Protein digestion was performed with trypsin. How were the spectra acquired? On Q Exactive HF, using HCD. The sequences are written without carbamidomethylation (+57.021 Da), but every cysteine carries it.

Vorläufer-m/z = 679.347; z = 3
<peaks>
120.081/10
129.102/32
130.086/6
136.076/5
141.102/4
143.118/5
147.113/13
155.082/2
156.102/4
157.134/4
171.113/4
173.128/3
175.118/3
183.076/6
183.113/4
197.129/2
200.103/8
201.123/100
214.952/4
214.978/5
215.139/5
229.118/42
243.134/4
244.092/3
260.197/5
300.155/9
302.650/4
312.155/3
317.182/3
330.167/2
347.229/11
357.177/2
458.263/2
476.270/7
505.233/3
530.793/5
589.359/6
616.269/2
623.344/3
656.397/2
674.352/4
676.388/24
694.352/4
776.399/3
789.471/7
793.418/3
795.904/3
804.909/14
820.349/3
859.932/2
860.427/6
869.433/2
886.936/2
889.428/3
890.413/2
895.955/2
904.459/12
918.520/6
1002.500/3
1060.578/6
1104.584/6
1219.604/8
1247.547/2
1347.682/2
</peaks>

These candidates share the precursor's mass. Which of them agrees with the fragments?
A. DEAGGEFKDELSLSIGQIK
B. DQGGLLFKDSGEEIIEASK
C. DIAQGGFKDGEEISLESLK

C fits best.

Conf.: high
Identified fragments: 147.113: y1, 260.197: y2, 347.229: y3, 476.270: y4, 589.359: y5, 676.388: y6, 789.471: y7, 918.520: y8, 1104.584: y10, 1219.604: y11, 674.352: y12^2+, 776.399: y14^2+, 804.909: y15^2+, 904.459: y17^2+, 229.118: b2, 300.155: b3, 1247.547: b12, 129.102: y1-H2O, 130.086: y1-NH3, 458.263: y4-H2O, 795.904: y15-H2O^2+, 859.932: y16-H2O^2+, 860.427: y16-NH3^2+, 201.123: a2, 200.103: internal-AQ, 215.139: internal-EI-CO, 243.134: internal-EI, 312.155: internal-EIS-H2O, 330.167: internal-EIS, 120.081: immonium F